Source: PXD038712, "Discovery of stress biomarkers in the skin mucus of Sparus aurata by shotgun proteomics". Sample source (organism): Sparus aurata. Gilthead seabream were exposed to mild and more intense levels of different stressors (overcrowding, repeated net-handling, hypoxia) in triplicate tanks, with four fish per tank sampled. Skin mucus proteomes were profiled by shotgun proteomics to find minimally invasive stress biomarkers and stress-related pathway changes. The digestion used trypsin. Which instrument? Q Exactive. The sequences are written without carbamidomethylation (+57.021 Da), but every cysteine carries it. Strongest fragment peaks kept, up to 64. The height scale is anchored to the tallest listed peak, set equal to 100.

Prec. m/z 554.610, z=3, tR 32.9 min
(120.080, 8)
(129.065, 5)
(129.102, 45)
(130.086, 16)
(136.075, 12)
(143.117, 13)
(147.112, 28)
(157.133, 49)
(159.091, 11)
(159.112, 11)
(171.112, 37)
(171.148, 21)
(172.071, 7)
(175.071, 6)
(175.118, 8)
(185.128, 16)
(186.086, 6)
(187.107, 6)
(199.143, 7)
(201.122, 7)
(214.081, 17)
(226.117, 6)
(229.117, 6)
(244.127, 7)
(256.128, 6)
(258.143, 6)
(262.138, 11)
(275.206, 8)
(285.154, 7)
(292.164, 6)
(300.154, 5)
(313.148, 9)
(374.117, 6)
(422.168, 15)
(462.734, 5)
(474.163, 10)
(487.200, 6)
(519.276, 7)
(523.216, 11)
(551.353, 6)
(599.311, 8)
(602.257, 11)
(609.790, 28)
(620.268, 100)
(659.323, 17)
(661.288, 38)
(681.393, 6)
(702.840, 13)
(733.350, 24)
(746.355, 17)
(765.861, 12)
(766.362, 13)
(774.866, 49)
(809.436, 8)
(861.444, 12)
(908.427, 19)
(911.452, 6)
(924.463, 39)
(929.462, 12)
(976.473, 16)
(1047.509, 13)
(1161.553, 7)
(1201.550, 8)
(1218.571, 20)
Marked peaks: 147.112 -> y1 +K | 262.138 -> y2 +D | 422.168 -> y3 +C | 523.216 -> y4 +T | 620.268 -> y5 +P | 733.350 -> y6 +L | 861.444 -> y7 +K | 976.473 -> y8 +D | 1047.509 -> y9 +A | 1161.553 -> y10 +N | 1218.571 -> y11 +G | 609.790 -> y11 2+ | 659.323 -> y12 2+ +V | 702.840 -> y13 2+ +S | 746.355 -> y14 2+ +S | 774.866 -> y15 2+ +G | 171.112 -> b2 +IG | 258.143 -> b3 +S | 929.462 -> b10 | 129.102 -> y1-H2O | 130.086 -> y1-NH3 | 244.127 -> y2-H2O | 602.257 -> y5-H2O | 1201.550 -> y11-NH3 | 765.861 -> y15-H2O 2+ | 911.452 -> b10-H2O | 143.117 -> a2 | 159.112 -> internal-SV-CO | 172.071 -> internal-GN | 175.071 -> internal-SS | 186.086 -> internal-NA | 187.107 -> internal-SV | 474.163 -> internal-PTCD | 766.362 -> y15-H2O 2+ iso1
Interpretation: IGSSVGNADKLPTCDK
Confidence: secure
PTMs: only the fixed ones; Formula: C68H116N20O26S; Backbone bonds with an ion: 15 of 15; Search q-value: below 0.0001; From protein: PDZ and LIM domain 1 (elfin) (PDLIM1, A0A671XU00); Order taken from the database: none